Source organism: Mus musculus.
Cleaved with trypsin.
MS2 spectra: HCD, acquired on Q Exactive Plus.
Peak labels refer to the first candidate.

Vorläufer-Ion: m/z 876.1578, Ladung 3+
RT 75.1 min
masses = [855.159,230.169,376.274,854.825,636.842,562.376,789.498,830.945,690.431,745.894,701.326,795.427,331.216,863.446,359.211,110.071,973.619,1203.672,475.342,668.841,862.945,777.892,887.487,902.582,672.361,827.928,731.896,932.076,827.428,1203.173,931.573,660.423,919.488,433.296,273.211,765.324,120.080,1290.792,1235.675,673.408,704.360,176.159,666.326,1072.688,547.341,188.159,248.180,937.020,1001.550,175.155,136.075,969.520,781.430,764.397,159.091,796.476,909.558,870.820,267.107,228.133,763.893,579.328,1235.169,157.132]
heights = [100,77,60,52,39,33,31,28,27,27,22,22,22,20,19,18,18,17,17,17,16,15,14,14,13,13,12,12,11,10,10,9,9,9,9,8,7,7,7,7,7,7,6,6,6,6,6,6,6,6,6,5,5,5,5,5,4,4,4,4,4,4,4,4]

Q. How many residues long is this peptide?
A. The peptide is 18 residues long.

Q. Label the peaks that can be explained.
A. 376.274 y1 | 475.342 y2 | 562.376 y3 | 690.431 y4 | 789.498 y5 | 902.582 y6 | 973.619 y7 | 1072.688 y8 | 1290.792 y10 | 931.573 y13++ | 359.211 b1 | 765.324 b5 | 668.841 b8++ | 704.360 b9++ | 777.892 b10++ | 827.428 b11++ | 862.945 b12++ | 919.488 b13++ | 673.408 y4-NH3 | 701.326 b5-CH4SO | 331.216 a1 | 854.825 precursor-CH4SO+++ | 120.080 immonium F | 230.169 tag ion | 827.928 b11++ iso1 | 855.159 precursor-CH4SO+++ iso1 | 863.446 b12++ iso1 | 932.076 y13++ iso1

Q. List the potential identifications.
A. (tmt)-EM(ox)SGDVK(tmt)DAFVAIVQSVK(tmt)
Assignment confidence: 99%
Close rivals: nothing close

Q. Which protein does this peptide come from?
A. Annexin A6 (Anxa6, P14824), residues 581 to 598.